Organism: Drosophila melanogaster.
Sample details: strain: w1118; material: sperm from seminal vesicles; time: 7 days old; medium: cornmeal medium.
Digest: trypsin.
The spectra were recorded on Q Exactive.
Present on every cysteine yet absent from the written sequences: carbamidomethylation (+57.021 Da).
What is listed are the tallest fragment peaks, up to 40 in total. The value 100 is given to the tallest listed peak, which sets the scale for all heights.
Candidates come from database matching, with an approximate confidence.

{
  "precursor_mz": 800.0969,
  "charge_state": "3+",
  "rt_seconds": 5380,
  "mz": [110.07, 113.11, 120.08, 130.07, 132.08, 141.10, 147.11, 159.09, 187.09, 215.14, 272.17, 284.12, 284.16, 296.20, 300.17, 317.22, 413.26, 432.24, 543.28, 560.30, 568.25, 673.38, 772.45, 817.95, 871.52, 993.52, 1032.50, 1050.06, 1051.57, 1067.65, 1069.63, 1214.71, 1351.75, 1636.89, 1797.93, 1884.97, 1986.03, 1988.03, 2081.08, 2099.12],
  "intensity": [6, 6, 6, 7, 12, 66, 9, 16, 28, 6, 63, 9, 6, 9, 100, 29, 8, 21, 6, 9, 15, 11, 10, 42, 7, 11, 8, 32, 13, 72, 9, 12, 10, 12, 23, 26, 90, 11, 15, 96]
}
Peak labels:
147.11 y1
317.22 y3
432.24 y4
560.30 y5
673.38 y6
772.45 y7
871.52 y8
1067.65 y10
1214.71 y11
1351.75 y12
817.95 y15^2+
1797.93 y16
1884.97 y17
1986.03 y18
993.52 y18^2+
2099.12 y19
1050.06 y19^2+
300.17 b2
413.26 b3
543.28 y5-NH3
2081.08 y19-H2O
272.17 a2
215.14 LT internal
284.12 PAD internal
296.20 PVV internal
568.25 PADHF internal
110.07 imm(H)
120.08 imm(F)
159.09 imm(W)
Peptide call: LWLTSYPADHFPVVVLQN(+0.98)GIK (secure)
Modifications: deamidation on N18; Calculated mass: 2397.2733 Da; Matched intensity: 81%; Bonds covered: 15 of 20; Source protein: Dynein axonemal heavy chain 7 (Dhc36C, A0A6H2EJG3); Species: Drosophila melanogaster; Order not shown by the fragments: L1-W2, P7-D9, P12-V13, G19-I20